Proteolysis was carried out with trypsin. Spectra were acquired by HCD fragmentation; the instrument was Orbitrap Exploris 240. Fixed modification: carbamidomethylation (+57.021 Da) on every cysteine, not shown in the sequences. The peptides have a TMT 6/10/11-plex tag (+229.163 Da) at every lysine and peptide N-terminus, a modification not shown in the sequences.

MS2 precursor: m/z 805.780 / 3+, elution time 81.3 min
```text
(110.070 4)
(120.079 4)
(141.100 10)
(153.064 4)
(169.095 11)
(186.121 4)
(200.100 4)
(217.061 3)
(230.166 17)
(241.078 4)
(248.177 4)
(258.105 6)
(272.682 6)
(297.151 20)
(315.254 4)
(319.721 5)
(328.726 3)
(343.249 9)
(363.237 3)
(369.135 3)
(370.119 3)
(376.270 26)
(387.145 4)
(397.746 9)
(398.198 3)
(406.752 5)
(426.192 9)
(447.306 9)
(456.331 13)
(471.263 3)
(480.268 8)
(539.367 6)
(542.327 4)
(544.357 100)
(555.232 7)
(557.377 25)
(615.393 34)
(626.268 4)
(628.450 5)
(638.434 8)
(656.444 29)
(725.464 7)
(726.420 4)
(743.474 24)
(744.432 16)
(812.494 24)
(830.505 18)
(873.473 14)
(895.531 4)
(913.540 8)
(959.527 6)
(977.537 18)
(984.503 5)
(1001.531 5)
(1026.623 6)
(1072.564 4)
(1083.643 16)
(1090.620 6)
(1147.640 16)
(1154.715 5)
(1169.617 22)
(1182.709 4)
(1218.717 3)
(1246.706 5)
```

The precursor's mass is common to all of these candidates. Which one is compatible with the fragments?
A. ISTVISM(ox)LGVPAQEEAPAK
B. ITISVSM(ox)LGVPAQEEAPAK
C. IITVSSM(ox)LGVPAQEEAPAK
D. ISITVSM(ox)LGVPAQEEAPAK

(C)
Matching the b and y ions to the spectrum gives 17 for A, 18 for B, 20 for C and 17 for D.

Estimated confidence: almost certain, 99%
Annotation: 141.100: PA-CO internal, 169.095: PA internal, 200.100: AQ internal, 230.166: whole tag, 258.105: QE internal, 272.682: y3++, 297.151: PAQ internal, 315.254: a1, 343.249: b1, 369.135: QEE-H2O internal, 376.270: y1, 387.145: QEE internal, 426.192: PAQE internal, 447.306: y2, 456.331: b2, 539.367: b3-H2O, 544.357: y3, 555.232: PAQEE internal, 557.377: b3, 615.393: y4, 626.268: PAQEEA internal, 628.450: a4, 638.434: b4-H2O, 656.444: b4, 725.464: b5-H2O, 726.420: y5-H2O, 743.474: b5, 744.432: y5, 812.494: b6-H2O, 830.505: b6, 873.473: y6, 913.540: b7-CH4SO, 959.527: b7-H2O, 977.537: b7, 984.503: y7-NH3, 1001.531: y7, 1026.623: b8-CH4SO, 1072.564: y8, 1083.643: b9-CH4SO, 1090.620: b8, 1147.640: b9, 1169.617: y9, 1182.709: b10-CH4SO, 1218.717: a10, 1246.706: b10